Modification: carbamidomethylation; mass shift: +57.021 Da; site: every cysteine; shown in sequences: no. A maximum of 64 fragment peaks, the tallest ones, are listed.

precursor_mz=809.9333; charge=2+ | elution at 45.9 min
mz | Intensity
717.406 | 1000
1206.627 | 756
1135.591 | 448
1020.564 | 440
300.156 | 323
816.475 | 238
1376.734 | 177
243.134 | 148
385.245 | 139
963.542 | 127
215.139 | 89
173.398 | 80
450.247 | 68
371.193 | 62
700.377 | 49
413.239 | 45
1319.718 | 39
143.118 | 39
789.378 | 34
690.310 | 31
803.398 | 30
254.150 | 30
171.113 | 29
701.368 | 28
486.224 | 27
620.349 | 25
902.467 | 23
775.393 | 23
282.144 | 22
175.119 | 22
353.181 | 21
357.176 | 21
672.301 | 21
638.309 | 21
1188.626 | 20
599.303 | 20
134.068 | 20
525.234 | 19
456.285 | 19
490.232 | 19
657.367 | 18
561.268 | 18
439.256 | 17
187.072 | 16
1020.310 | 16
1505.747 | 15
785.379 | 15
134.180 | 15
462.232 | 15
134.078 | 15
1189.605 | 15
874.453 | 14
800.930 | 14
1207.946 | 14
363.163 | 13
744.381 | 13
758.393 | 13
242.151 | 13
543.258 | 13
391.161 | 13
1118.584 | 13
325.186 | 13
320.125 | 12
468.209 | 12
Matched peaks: [(175.119, "y1 +R"), (450.247, "y3 +FQ"), (620.349, "y5 +GI"), (717.406, "y6 +P"), (816.475, "y7 +V"), (963.542, "y8 +F"), (1020.564, "y9 +G"), (1135.591, "y10 +D"), (1206.627, "y11 +A"), (1319.718, "y12 +I"), (1376.734, "y13 +G"), (243.134, "b2 +IE"), (300.156, "b3 +G"), (413.239, "b4 +I"), (599.303, "b6 +AD"), (803.398, "b8 +GF"), (902.467, "b9 +V"), (700.377, "y6-NH3"), (1188.626, "y11-H2O"), (1189.605, "y11-NH3"), (744.381, "y14-H2O++"), (282.144, "b3-H2O"), (638.309, "b7-H2O"), (785.379, "b8-H2O"), (215.139, "a2"), (385.245, "a4"), (800.930, "precursor-H2O++"), (143.118, "GI-CO internal"), (171.113, "GI internal"), (187.072, "EG internal"), (242.151, "GIA internal"), (254.150, "VPG internal"), (320.125, "DGF internal"), (357.176, "GIAD internal"), (371.193, "EGIA internal"), (391.161, "ADGF internal")]
Candidate: IEGIADGFVPGIFQR
Estimated probability: 0.99
PTMs: none
Molecular formula: C75H115N19O21
Theoretical neutral mass: 1617.8515 Da
Intensity explained: 89%
Backbone bonds with an ion: 11 of 14
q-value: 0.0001
Observed mass: 1617.852 Da

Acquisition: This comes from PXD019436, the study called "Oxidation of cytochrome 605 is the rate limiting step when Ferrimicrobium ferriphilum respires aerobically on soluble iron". Sample source (organism): Ferrimicrobium acidiphilum DSM 19497. Sample details: run type: fraction series; strain: DSM 19497; material: cells; fraction: basic reverse phase fraction 02. The enzyme used for digestion was trypsin. The spectra come from Orbitrap Fusion, and fragmentation was by HCD.